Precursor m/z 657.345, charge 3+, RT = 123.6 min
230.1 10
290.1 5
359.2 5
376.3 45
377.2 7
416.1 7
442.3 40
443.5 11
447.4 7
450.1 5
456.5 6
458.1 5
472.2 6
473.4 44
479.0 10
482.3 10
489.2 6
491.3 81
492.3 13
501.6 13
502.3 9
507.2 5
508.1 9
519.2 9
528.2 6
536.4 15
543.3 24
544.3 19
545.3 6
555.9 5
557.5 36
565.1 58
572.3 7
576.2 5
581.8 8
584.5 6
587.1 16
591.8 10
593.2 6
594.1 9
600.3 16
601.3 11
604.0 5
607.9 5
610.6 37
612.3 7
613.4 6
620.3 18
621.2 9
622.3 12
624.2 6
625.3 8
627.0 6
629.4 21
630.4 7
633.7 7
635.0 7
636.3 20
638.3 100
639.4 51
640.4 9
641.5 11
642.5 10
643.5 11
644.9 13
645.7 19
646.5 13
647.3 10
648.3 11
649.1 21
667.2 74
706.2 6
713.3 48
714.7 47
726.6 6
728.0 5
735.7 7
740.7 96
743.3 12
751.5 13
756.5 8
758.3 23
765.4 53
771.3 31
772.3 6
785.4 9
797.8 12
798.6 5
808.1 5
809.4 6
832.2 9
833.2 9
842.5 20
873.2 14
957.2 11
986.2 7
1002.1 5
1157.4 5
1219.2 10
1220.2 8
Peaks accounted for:
376.3	y1 +K[TMT6plex]
491.3	y2 +D
638.3	y3 +F
751.5	y4 +L
629.4	y8 2+
600.3	b3 +[TMT6plex]-EQL
713.3	b4 +I
501.6	b6 2+ +C[Carbamidomethyl]E
581.8	b7 2+ +C[Carbamidomethyl]
610.6	b8 2+ +G
667.2	b9 2+ +L
740.7	b10 2+ +F
572.3	a3
620.3	y3-H2O or y8-H2O 2+
377.2	y1 M+1
492.3	y2 M+1
639.4	y3 M+1
Sequence: [TMT6plex]-EQLIC[Carbamidomethyl]EC[Carbamidomethyl]GLFDK[TMT6plex]
Estimated probability: 0.99
Not ruled out: none
Elemental formula: C80[13C]8H142N18[15N]2O26S2
From protein: Polyunsaturated fatty acid 5-lipoxygenase (ALOX5, P09917)
Measured neutral mass: 1969.013 Da
Order not fixed by the main ion series: E1-L3, C5-E6

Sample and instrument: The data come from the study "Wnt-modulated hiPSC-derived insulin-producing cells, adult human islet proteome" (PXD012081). The biological material was derived from Homo sapiens. The protein sample was treated with trypsin for digestion. MS2 spectra: CID, acquired on Orbitrap Fusion. Low-resolution MS/MS; allow 0.5 m/z on fragment masses.